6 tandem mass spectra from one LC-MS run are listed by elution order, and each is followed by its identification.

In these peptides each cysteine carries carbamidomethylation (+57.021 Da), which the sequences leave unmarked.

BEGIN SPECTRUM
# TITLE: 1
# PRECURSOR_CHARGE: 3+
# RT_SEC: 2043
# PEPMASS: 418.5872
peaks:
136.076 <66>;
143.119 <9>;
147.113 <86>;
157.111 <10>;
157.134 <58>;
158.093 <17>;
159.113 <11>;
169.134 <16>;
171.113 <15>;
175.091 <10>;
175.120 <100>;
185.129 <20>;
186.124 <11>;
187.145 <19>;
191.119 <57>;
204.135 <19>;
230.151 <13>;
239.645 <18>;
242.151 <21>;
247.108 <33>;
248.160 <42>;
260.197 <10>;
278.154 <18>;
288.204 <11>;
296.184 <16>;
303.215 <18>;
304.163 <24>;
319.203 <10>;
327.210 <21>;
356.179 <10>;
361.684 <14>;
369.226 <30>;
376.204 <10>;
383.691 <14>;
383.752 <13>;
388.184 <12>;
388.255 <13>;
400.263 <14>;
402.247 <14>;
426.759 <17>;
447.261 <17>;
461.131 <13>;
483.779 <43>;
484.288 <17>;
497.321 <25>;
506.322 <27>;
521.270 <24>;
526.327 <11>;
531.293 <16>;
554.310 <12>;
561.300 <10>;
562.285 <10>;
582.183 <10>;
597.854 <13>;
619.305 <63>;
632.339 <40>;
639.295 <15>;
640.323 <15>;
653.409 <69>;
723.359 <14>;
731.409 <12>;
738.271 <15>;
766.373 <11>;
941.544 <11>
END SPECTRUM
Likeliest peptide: RRPLVTENIR, probability 99%
Matched peaks:
  175.12 y1
  483.78 b8 2+
  632.34 y5
  506.32 b4-NH3
  158.09 y1-NH3
  426.76 b7 2+
  296.18 b2-NH3
  531.29 y4
  402.25 y3
  731.41 y6
  288.20 y2
  941.54 y8
  157.11 b2 2+
Looks chimeric with: AIGVKPPR/2 at m/z 419.27, with b2 185.13, b3 242.15, y3 369.23, y4 497.32, y6 653.41

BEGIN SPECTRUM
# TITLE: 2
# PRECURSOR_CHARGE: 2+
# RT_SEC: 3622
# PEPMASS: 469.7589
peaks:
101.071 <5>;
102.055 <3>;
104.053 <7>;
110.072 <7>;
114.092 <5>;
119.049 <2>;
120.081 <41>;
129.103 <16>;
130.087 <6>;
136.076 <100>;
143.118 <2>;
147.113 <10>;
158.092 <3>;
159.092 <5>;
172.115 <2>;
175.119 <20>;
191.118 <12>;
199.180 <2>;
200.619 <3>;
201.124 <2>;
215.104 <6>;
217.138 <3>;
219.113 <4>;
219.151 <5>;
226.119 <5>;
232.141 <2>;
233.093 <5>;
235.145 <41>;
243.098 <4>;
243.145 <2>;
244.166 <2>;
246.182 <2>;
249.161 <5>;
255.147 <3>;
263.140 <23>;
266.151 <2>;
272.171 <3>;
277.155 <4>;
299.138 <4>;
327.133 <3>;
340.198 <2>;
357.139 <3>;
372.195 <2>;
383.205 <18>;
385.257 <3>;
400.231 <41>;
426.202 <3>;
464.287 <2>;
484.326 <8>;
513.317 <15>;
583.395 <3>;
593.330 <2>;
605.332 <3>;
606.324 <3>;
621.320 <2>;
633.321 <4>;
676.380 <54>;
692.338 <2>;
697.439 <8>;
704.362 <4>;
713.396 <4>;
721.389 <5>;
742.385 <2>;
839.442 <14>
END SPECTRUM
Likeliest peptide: VYYLPGAR, probability 99%
Matched peaks:
  136.08 Y immonium
  676.38 y6
  235.15 a2
  400.23 y4
  263.14 b2
  175.12 y1
  383.21 y4-NH3
  513.32 y5
  839.44 y7
  226.12 internal-PGA
  249.16 internal-YL-CO
  299.14 internal-YY-CO
  277.16 internal-YL
  158.09 y1-NH3
  327.13 internal-YY
  426.20 b3
  200.62 y4 2+

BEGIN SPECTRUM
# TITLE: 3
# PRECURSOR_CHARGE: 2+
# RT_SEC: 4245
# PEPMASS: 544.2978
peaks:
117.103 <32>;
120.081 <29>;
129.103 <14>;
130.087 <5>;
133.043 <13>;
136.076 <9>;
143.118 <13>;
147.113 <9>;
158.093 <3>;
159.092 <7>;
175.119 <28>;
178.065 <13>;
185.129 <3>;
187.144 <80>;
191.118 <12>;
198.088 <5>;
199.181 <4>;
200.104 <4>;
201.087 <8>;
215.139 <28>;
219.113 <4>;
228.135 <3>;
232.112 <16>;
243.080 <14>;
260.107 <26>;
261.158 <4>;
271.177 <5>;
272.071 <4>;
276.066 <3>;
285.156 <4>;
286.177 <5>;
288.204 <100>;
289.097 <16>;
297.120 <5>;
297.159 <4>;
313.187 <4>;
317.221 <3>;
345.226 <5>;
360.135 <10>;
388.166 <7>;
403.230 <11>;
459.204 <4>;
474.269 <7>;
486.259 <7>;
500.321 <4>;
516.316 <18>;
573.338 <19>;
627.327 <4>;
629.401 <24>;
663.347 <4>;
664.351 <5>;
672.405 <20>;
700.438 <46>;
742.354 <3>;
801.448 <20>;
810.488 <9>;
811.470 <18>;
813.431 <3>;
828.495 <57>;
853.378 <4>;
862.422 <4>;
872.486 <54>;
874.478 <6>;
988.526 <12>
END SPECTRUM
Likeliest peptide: VCQALIDIR, probability 90%
Matched peaks:
  288.20 y2
  828.50 y7
  700.44 y6
  175.12 y1
  260.11 b2
  629.40 y5
  811.47 y7-NH3
  516.32 y4
  232.11 a2
  289.10 internal-CQ
  133.04 C(cam) immonium
  988.53 y8
  403.23 y3
  360.14 internal-CQA
  810.49 y7-H2O
  388.17 b3
  271.18 y2-NH3
  459.20 b4
  200.10 internal-QA
  313.19 internal-QAL
  185.13 internal-AL
  158.09 y1-NH3

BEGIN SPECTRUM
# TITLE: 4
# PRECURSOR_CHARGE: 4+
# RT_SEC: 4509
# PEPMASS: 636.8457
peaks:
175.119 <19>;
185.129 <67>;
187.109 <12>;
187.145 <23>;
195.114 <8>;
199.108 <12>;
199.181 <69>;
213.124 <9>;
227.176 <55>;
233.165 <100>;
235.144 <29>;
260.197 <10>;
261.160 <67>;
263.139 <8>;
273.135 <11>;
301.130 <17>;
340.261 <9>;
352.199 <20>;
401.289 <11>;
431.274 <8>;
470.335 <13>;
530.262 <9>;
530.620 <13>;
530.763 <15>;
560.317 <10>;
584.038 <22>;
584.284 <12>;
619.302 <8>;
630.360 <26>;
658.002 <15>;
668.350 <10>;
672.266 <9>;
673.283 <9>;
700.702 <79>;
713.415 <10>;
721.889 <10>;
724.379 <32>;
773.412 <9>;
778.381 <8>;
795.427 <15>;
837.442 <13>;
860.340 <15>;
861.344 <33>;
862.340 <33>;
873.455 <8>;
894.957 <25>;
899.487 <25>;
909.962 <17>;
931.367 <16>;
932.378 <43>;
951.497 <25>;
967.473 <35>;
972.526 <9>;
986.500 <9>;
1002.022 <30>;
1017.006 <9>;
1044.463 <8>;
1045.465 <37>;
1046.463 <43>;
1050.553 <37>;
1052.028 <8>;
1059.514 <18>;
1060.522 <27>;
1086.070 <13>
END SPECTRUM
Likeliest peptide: IFIAPTLDENKRPLNFDEQRK, probability 90%
Matched peaks:
  233.17 a2
  700.70 y17 3+
  261.16 b2
  1050.55 y17 2+
  724.38 y18 3+
  1002.02 y16 2+
  894.96 y14 2+
  951.50 y15 2+
  837.44 y13 2+
  1086.07 y18 2+
  560.32 y4
  668.35 y16 3+
  431.27 y3

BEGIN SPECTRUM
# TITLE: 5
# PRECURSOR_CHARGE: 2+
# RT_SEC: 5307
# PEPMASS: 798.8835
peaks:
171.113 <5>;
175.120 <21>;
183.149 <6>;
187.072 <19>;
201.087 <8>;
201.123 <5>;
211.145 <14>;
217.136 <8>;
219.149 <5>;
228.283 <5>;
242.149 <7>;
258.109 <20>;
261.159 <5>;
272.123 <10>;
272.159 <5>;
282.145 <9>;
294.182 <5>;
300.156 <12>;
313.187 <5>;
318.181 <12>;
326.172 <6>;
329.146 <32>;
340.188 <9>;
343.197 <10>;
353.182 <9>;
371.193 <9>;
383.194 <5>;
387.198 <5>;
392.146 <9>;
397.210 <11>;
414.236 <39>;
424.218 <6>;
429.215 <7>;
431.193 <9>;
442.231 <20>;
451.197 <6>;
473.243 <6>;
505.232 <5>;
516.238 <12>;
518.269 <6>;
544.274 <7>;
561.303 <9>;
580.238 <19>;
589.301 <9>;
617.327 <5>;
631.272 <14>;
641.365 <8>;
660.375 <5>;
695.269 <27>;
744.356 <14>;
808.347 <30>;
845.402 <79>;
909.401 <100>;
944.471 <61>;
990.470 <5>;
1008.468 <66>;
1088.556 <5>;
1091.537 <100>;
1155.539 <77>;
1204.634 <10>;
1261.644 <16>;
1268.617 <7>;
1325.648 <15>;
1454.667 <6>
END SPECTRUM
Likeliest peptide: AAEGLFVTIDEM[+15.9949]ER, probability 99%
Matched peaks:
  909.40 y7
  1091.54 y9-CH4SO
  845.40 y7-CH4SO
  1155.54 y9
  1008.47 y8
  944.47 y8-CH4SO
  414.24 a5
  329.15 b4
  808.35 y6
  695.27 y5
  175.12 y1
  258.11 internal-AEG
  442.23 b5
  187.07 internal-EG
  580.24 y4
  1261.64 y11-CH4SO
  1325.65 y11
  744.36 y6-CH4SO
  631.27 y5-CH4SO
  318.18 internal-GLF
  300.16 internal-EGL
  272.12 b3
  371.19 internal-AEGL
  561.30 a6
  589.30 b6
  282.15 internal-EGL-H2O
  201.09 internal-AE
  1268.62 y10
  451.20 y3
  424.22 b5-H2O
  261.16 internal-LF
  387.20 y3-CH4SO
  171.11 internal-GL
  201.12 internal-VT

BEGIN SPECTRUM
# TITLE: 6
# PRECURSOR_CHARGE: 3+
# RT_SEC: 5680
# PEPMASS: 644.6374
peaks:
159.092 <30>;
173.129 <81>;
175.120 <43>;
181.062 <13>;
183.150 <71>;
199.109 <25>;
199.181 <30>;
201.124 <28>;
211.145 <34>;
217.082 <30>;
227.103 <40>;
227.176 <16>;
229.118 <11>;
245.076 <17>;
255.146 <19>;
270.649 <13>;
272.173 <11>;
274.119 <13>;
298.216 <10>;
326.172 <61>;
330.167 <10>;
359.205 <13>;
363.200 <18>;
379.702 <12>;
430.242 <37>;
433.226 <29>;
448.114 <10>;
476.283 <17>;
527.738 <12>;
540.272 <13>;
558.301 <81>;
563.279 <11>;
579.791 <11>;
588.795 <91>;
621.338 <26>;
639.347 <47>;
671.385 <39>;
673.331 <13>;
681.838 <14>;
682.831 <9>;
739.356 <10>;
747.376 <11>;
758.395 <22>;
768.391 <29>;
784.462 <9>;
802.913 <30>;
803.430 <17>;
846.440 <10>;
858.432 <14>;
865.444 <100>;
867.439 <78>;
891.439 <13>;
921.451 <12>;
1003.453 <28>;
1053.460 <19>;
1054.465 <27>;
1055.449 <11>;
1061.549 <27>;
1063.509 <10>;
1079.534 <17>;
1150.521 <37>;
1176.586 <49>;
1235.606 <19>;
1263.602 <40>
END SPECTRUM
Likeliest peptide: DEPLDWPGTYHFEAVR, probability 99%
Matched peaks:
  588.80 y10 2+
  326.17 internal-PLD
  1176.59 y10
  175.12 y1
  217.08 a2
  159.09 W immonium
  621.34 y5
  758.40 y6
  245.08 b2
  1079.53 y9
  681.84 y11 2+
  673.33 y11-NH3 2+
  540.27 y9 2+
  379.70 y6 2+
  921.45 y7
  563.28 y14 3+
  579.79 y10-H2O 2+
  739.36 y12 2+
Looks chimeric with: SLESWRDEFLIQASPR/3 at m/z 645.33, with b2 201.12, y2 272.17, b3 330.17, y3 359.21, y4 430.24, y5 558.30, y6 671.39, b8 1003.45, b9 1150.52, b10 1263.60

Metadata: The sample analysed here came from Bombyx mori. Cryo-milled whole animals lysed in LDS/DTT, short NuPAGE gel run, in-gel trypsin digestion, C18 StageTips; 50 cm C18 nanoLC, Orbitrap Exploris 480, positive mode, top-20 DDA; MaxQuant LFQ. Conditions of this sample: material: whole animal; time: pupa, day 3 post-pupation; stage: pupa. Digestion enzyme: trypsin. Mass spectrometer Orbitrap Exploris 480, fragmentation HCD.